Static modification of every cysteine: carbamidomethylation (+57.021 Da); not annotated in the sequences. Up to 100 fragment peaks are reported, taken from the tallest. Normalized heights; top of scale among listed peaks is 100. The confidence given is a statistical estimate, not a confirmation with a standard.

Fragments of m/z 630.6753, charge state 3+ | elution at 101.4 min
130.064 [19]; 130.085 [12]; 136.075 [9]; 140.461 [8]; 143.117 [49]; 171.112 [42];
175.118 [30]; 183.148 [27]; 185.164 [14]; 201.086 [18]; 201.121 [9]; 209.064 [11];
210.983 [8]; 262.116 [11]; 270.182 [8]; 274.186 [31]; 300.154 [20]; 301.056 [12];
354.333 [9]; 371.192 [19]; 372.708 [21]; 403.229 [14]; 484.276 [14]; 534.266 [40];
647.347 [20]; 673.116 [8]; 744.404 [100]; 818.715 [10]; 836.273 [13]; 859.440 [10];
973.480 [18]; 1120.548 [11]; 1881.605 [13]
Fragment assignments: 175.12 y1, 372.71 y5-NH3++, 534.27 b5, 647.35 b6, 744.40 b7, 973.48 b10
ID: GTFEVLPTGARWPRFR, probable, 90%
Monoisotopic mass: 1889.0060 Da; Error: -1.0 ppm; Cleavages seen: 5 of 15; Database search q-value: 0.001; Taxon: Nitrospira moscoviensis; Measured neutral mass: 1889.004 Da; Residues whose order the peaks leave open: G1-V5, T8-A10, R11-F15

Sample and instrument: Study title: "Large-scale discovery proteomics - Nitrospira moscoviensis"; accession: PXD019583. Species of origin: Nitrospira moscoviensis. Recorded for this sample: run type: fraction series; strain: M-1; genome: NZ_CP011801.1; material: cells; medium: NOB mineral salts medium with nitrite; setting: membrane bioreactor, steady state; extract: soluble protein fraction, high pH reversed-phase fractionated; fraction: high pH fraction 7. The enzyme used for digestion was trypsin. Acquisition was done on Q Exactive.